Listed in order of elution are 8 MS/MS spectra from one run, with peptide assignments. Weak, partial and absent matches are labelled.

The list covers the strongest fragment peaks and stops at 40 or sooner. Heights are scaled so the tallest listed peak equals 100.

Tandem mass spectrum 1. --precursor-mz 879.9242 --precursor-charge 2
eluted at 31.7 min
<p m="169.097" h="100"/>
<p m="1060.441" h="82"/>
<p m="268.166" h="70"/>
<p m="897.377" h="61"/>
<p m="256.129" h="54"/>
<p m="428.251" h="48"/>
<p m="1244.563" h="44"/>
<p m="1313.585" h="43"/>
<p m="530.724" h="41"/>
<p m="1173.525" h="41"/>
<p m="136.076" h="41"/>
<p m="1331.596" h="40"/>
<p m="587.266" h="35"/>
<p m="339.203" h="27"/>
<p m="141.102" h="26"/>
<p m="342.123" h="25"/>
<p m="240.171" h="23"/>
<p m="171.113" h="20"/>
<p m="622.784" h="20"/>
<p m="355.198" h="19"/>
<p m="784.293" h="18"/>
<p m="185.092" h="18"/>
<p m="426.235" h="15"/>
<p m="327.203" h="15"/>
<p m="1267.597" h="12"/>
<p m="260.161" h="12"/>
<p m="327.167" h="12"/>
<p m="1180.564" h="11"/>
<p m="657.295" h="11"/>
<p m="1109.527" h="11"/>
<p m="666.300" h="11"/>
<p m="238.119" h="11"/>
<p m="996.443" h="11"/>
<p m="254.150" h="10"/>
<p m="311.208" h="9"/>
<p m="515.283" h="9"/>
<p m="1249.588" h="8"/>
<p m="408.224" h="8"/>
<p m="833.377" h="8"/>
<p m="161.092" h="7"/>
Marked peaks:
161.092	y2
260.161	y3
428.251	y5
515.283	y6
342.123	b3
784.293	b7
897.377	b8
1060.441	b9
530.724	b9(2+)
1173.525	b10
587.266	b10(2+)
1244.563	b11
622.784	b11(2+)
1331.596	b12
666.300	b12(2+)
833.377	b8-CH4SO
996.443	b9-CH4SO
1109.527	b10-CH4SO
1180.564	b11-CH4SO
1267.597	b12-CH4SO
1313.585	b12-H2O
657.295	b12-H2O(2+)
141.102	internal PA-CO
169.097	internal PA
171.113	internal AV
185.092	internal SP
238.119	internal ASP-H2O
256.129	internal ASP
268.166	internal PAV
327.167	internal ASPA
339.203	internal PAVA
355.198	internal SPAV
136.076	Imm-Y
Likeliest peptide: M[Oxidation]GHPESEIYLASPAVAA (prob. 0.95)

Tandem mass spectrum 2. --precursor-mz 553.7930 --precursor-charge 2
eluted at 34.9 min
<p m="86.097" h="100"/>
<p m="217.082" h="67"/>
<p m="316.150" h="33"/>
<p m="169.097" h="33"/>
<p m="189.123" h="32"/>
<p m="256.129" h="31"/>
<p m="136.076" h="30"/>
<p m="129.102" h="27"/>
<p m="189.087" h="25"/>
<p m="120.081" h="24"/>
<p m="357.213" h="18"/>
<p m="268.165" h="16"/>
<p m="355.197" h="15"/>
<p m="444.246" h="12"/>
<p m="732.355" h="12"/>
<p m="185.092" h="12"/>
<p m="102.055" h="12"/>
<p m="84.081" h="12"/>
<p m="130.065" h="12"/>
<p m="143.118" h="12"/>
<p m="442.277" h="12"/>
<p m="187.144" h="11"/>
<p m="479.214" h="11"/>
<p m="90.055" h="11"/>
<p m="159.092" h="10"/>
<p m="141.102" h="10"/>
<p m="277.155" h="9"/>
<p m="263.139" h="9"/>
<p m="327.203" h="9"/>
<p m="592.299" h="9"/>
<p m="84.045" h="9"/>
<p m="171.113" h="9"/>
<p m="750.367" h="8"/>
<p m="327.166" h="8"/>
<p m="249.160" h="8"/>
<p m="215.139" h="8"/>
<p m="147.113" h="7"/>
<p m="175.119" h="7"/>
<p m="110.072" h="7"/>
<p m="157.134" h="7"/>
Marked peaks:
90.055	y1
189.123	y2
357.213	y4
444.246	y5
217.082	b2
316.150	b3
479.214	b4
592.299	b5
750.367	b7
171.113	y2-H2O
732.355	b7-H2O
189.087	a2
141.102	internal PA-CO
169.097	internal PA
185.092	internal SP
249.160	internal YL-CO
256.129	internal ASP
263.139	internal VY
268.165	internal PAV
277.155	internal YL
327.166	internal ASPA
355.197	internal SPAV
84.045	Imm-E-H2O
86.097	Imm-L/I
102.055	Imm-E
136.076	Imm-Y
Likeliest peptide: SEVYLASPAVA (prob. 0.99)

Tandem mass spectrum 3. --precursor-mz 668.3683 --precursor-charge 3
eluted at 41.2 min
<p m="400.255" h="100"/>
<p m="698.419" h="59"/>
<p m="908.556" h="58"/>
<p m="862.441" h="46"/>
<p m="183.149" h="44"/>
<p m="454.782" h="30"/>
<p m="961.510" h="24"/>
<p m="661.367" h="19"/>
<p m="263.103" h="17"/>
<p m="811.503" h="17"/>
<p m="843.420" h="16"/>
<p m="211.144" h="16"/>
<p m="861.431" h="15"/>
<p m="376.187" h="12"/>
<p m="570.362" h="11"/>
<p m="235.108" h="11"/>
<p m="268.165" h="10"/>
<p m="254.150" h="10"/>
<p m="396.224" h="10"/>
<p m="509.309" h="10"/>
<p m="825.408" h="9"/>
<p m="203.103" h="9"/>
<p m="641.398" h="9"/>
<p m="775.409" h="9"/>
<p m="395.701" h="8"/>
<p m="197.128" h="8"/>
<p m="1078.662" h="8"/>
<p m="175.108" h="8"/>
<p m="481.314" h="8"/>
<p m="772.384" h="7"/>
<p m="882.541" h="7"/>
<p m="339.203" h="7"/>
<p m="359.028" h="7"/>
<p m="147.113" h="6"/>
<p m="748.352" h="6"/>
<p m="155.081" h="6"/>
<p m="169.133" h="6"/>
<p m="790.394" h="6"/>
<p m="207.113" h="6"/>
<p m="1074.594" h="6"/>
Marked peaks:
147.113	y1
400.255	y4
570.362	y6
641.398	y7
698.419	y8
811.503	y9
908.556	y10
454.782	y10(2+)
203.103	b2
790.394	b8
861.431	b9
772.384	b8-H2O
843.420	b9-H2O
175.108	a2
155.081	internal PG
183.149	internal PI-CO
207.113	internal AY-CO
211.144	internal PI
235.108	internal AY
254.150	internal PGV
268.165	internal PIG
339.203	internal APIG
396.224	internal PIGAG
509.309	internal PIGAGI
Likeliest peptide: TTSSQTLAAYAPIGAGIPGVK (prob. 0.99)

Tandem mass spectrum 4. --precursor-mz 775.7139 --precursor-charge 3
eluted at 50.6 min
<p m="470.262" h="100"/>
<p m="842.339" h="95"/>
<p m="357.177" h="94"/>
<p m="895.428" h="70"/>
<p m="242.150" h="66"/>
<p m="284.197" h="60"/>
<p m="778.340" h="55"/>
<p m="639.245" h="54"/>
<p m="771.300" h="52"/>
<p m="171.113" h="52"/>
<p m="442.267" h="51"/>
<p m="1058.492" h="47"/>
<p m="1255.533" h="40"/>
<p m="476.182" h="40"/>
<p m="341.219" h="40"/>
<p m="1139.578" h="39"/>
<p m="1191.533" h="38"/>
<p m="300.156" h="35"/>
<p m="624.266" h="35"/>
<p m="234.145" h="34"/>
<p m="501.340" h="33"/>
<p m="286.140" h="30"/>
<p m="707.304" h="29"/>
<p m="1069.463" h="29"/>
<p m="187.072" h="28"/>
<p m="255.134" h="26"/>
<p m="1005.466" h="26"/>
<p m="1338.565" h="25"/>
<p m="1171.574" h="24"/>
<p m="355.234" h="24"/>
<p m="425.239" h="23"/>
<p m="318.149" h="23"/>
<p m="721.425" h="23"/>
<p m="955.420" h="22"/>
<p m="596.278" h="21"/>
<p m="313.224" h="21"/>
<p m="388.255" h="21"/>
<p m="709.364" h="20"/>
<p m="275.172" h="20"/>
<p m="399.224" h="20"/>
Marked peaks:
234.145	y2
771.300	y6
842.339	y7
955.420	y8
1069.463	y9
1255.533	y11
187.072	b2
300.156	b3
357.177	b4
470.262	b5
1338.565	y12-CH4SO
442.267	a5
242.150	internal GLA
284.197	internal IGL
286.140	internal DIG
318.149	internal AVM[Oxidation]
341.219	internal GLIG
355.234	internal IGLA
399.224	internal DIGL
Likeliest peptide: ADIGLIGLAVM[Oxidation]GENLAMNM[Dioxidation]ESK (prob. 0.25) or ADIGLIGLAVM[Oxidation]GENLAM[Dioxidation]NMESK (prob. 0.15)
The doubt is over which residue is modified.

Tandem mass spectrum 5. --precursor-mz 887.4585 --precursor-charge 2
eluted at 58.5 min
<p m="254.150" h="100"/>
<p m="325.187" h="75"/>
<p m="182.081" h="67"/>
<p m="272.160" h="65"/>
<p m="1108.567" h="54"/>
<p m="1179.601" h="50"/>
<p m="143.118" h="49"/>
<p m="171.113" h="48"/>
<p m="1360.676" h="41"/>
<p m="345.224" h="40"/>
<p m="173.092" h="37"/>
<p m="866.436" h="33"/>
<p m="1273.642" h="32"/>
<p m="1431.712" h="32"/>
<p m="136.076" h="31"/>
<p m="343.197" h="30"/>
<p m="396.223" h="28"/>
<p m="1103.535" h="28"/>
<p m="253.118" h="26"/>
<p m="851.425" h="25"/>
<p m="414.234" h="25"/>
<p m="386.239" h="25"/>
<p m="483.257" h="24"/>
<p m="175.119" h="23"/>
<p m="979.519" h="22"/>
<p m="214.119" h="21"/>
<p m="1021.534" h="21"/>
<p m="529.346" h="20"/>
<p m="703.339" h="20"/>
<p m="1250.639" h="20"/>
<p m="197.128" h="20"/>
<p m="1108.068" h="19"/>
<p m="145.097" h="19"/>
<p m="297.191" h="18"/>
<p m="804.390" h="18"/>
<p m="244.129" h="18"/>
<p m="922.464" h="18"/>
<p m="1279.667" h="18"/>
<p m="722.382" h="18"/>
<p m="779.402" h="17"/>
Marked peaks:
182.081	y1
253.118	y2
703.339	y6
804.390	y7
1103.535	y10
1273.642	y12
1360.676	y13
1431.712	y14
171.113	b2
272.160	b3
343.197	b4
414.234	b5
1279.667	b14
254.150	b3-H2O
325.187	b4-H2O
396.223	b5-H2O
483.257	b6-H2O
143.118	a2
386.239	a5
145.097	internal TA-CO
173.092	internal TA
244.129	internal TAA
136.076	Imm-Y
Likeliest peptide: GLTAASGIDALTHALEAY (prob. 0.99)

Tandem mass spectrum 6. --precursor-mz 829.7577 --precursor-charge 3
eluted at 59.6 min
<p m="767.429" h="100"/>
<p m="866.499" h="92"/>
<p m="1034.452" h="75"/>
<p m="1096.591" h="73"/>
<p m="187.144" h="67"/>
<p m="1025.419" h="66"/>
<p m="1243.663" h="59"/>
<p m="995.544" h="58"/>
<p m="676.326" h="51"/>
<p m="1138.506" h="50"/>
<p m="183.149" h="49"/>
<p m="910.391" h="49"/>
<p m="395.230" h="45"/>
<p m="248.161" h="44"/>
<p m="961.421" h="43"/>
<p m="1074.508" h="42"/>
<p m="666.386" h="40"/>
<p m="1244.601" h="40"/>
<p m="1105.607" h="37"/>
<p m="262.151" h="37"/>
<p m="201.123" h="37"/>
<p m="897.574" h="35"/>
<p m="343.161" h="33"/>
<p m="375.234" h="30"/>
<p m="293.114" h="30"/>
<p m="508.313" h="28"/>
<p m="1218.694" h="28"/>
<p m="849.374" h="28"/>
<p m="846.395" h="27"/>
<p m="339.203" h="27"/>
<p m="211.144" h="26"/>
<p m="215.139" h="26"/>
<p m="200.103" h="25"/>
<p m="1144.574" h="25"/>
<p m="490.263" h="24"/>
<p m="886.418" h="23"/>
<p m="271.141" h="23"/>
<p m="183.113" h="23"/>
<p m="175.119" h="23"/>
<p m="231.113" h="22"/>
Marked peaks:
248.161	y2
395.230	y3
508.313	y4
666.386	y6
767.429	y7
866.499	y8
995.544	y9
1096.591	y10
1243.663	y11
849.374	b8
1034.452	b11
1244.601	b13
183.113	internal VT-H2O
183.149	internal PL-CO
200.103	internal AAG
201.123	internal VT
211.144	internal PL
Likeliest peptide: DKADSFNAAGGPLFTEVTSALFTK (prob. 0.90)

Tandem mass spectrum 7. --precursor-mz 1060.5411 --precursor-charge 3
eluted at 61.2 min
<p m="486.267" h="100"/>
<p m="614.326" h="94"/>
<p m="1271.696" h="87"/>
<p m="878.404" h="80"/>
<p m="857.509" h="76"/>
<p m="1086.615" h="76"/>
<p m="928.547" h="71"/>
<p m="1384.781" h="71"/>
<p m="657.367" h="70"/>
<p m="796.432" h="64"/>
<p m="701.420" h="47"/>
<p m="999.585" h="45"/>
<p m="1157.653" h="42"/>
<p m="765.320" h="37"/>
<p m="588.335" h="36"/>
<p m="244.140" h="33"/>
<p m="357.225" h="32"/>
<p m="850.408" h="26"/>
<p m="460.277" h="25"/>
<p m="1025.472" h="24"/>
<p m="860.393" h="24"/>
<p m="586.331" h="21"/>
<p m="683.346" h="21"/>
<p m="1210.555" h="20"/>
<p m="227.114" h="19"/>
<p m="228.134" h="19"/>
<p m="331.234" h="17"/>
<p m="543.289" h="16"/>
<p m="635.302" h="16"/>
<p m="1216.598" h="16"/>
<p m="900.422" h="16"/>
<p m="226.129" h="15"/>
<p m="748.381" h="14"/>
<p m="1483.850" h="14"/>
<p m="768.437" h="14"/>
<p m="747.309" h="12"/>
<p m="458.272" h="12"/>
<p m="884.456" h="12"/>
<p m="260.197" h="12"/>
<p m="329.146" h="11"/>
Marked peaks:
260.197	y2
331.234	y3
460.277	y4
588.335	y5
701.420	y6
857.509	y8
928.547	y9
999.585	y10
1086.615	y11
1157.653	y12
1271.696	y13
1384.781	y14
1483.850	y15
244.140	b2
357.225	b3
486.267	b4
543.289	b5
614.326	b6
765.320	b7
878.404	b8
1025.472	b9
1210.555	b11
226.129	b2-H2O
227.114	b2-NH3
747.309	b7-H2O
860.393	b8-H2O
458.272	a4
586.331	a6
850.408	a8
228.134	internal IN
329.146	internal QEA
Likeliest peptide: SRLEGAC[Trioxidation]IFGQSGGPTSVINASAAGVIQEALK (prob. 0.90)

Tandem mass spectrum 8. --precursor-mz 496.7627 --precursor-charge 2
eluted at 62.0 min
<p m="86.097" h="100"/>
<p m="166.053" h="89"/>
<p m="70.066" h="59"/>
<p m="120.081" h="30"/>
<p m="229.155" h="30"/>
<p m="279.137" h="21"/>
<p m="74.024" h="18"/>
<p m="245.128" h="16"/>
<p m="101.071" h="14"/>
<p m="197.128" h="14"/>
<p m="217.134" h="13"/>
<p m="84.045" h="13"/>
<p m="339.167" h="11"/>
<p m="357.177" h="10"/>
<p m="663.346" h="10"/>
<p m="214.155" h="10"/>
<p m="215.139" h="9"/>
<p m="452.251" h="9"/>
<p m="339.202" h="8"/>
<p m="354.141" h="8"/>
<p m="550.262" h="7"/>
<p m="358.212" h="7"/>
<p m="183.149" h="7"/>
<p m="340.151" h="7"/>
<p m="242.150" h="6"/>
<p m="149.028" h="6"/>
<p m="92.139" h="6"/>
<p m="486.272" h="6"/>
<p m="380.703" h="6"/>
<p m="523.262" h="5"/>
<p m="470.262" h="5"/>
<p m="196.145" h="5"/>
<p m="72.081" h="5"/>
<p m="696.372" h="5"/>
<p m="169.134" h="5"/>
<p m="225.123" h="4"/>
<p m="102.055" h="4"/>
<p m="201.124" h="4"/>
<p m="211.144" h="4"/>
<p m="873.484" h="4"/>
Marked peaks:
166.053	y1
279.137	y2
523.262	y4
242.150	b2
357.177	b3
470.262	b4
102.055	y1-CH4SO
215.139	y2-CH4SO
225.123	b2-NH3
339.167	b3-H2O
340.151	b3-NH3
452.251	b4-H2O
696.372	b6-H2O
101.071	a1
214.155	a2
183.149	internal LP-CO
211.144	internal LP
217.134	internal PF-CO
245.128	internal PF
358.212	internal LPF
70.066	Imm-P
84.045	Imm-Q-NH3
86.097	Imm-L/I
120.081	Imm-F
Likeliest peptide: QIDLPFLM[Oxidation] (prob. 0.99)

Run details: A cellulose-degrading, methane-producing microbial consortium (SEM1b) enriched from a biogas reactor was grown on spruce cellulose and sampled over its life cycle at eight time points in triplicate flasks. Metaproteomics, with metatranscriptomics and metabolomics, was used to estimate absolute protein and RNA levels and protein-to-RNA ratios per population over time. Conditions of this sample: organism: SEM1b microbial consortium (Ruminiclostridium thermocellum, Coprothermobacter proteolyticus, Methanothermobacter thermautotrophicus and others); material: cells from culture; medium: spruce cellulose medium; time: 38 h. Proteolytic enzyme: trypsin. Instrument and fragmentation method: Q Exactive, HCD.